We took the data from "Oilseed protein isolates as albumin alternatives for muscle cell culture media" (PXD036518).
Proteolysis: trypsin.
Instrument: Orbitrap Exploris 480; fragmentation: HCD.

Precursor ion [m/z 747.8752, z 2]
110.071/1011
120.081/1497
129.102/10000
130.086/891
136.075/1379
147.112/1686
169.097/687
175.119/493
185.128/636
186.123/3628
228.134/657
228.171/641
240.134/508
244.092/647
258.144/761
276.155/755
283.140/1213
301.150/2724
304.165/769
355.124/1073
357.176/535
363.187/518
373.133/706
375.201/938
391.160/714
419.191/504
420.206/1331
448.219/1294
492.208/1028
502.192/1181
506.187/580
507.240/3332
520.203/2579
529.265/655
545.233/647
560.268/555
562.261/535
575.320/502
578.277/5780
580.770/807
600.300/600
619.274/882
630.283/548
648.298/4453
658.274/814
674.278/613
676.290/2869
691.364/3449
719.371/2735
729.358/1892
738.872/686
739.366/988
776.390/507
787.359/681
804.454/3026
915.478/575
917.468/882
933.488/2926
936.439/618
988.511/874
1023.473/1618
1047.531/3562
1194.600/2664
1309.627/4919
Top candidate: GKDFNELLASGSEK [50%]; GKDFNELIASGSEK [50%]
Observed mass: 1493.736 Da
Matched peaks, assuming the first: 120.081 imm F; 129.102 y1-H2O; 130.086 y1-NH3; 147.112 y1; 169.097 b2-NH3; 185.128 internal LA; 186.123 b2; 244.092 internal NE; 258.144 y2-H2O; 276.155 y2; 283.140 b3-H2O; 301.150 b3; 357.176 internal NEL; 363.187 y3; 391.160 internal FNE; 420.206 y4; 448.219 b4; 506.187 internal DFNE; 507.240 y5; 529.265 b10-H2O^2; 545.233 b5-NH3; 560.268 y6-H2O; 562.261 b5; 578.277 y6; 674.278 b6-NH3; 691.364 y7; 719.371 y13^2; 738.872 precursor-H2O^2; 739.366 precursor-NH3^2; 787.359 b7-NH3; 915.478 y9-H2O; 917.468 b8; 933.488 y9; 988.511 b9; 1047.531 y10; 1194.600 y11; 1309.627 y12